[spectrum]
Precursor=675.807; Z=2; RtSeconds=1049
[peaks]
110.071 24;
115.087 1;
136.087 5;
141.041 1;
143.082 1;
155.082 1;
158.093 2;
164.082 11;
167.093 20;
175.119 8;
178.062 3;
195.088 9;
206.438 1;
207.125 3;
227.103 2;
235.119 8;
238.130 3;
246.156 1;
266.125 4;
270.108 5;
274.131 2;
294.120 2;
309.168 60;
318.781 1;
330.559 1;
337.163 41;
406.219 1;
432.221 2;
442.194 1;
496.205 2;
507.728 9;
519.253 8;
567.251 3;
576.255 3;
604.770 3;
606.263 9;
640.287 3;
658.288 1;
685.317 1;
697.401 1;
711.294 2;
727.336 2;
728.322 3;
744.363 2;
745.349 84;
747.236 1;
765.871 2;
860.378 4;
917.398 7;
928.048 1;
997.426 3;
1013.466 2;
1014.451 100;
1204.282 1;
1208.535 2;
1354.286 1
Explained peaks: 175.119 -> y1 +R; 432.221 -> y3 +QQ[Deamidated]; 519.253 -> y4 +S; 745.349 -> y6 +PE; 860.378 -> y7 +D; 917.398 -> y8 +G; 1014.451 -> y9 +P; 507.728 -> y9 2+; 576.255 -> y10 2+ +H; 1208.535 -> y11 +G; 604.770 -> y11 2+; 640.287 -> y12 2+ +A; 143.082 -> b2 +AA; 337.163 -> b4 +GH; 606.263 -> b7 +PGD; 158.093 -> y1-NH3; 727.336 -> y6-H2O; 728.322 -> y6-NH3; 997.426 -> y9-NH3; 567.251 -> y10-H2O 2+; 115.087 -> a2; 309.168 -> a4; 155.082 -> internal PG; 167.093 -> internal GH-CO; 195.088 -> internal GH; 207.125 -> internal HP-CO; 227.103 -> internal PE; 235.119 -> internal HP; 266.125 -> internal AGH; 270.108 -> internal PGD; 442.194 -> internal PESQ; 496.205 -> internal PGDPE; 110.071 -> imm. H
Match: AAGHPGDPESQQ[Deamidated]R
Probability correct: 55%
Could also be: AAGHPGDPESQ[Deamidated]QR, 40%
Protein: Talin-1 (TLN1, Q9Y490)
Location: 1172-1184
Organism: Homo sapiens
Precursor neutral mass: 1349.599 Da

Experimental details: Taxonomy: Homo sapiens. The sample: clinical group: histologically normal; time: adult; material: platelets; extract: SDS-PAGE gel protein fractionation; method: gel fractionation, LTQ Orbitrap Elite; fraction: 01. Proteins were subjected to digestion with trypsin. The experiment used HCD for fragmentation.